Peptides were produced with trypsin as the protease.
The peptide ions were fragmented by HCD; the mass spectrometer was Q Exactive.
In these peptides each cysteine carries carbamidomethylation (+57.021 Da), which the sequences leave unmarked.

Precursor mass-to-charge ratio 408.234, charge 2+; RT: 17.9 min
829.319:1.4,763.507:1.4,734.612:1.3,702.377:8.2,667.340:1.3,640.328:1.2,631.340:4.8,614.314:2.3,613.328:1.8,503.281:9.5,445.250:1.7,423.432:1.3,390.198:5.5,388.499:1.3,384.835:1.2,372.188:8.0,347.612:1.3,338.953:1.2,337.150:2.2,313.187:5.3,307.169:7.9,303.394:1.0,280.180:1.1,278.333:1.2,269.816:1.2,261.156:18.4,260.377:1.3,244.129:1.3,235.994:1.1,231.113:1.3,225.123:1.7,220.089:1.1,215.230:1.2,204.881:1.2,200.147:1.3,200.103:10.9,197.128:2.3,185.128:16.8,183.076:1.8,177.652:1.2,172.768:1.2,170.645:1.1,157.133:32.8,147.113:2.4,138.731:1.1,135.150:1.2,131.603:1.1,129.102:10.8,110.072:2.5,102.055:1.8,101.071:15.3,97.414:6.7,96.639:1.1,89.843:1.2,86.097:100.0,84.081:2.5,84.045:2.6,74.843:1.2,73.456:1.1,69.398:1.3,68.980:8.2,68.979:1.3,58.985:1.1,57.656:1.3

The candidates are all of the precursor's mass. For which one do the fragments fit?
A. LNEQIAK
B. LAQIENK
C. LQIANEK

It is B, LAQIENK. b and y ions matched: 2 for A, 8 for B and 3 for C.

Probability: 0.99
Labelled peaks:
| m/z | ion |
|---|---|
| 86.097 | immonium L/I |
| 157.133 | a2 |
| 261.156 | y2 |
| 185.128 | b2 |
| 101.071 | immonium Q |
| 200.103 | internal-AQ |
| 129.102 | y1-H2O |
| 503.281 | y4 |
| 702.377 | y6 |
| 372.188 | y3-H2O |
| 307.169 | y5-H2O^2 |
| 390.198 | y3 |
| 313.187 | b3 |
| 631.340 | y5 |
| 84.045 | immonium E-H2O |
| 84.081 | immonium K-NH3 |
| 147.113 | y1 |
| 614.314 | y5-NH3 |
| 613.328 | y5-H2O |
| 102.055 | immonium E |
| 244.129 | y2-NH3 |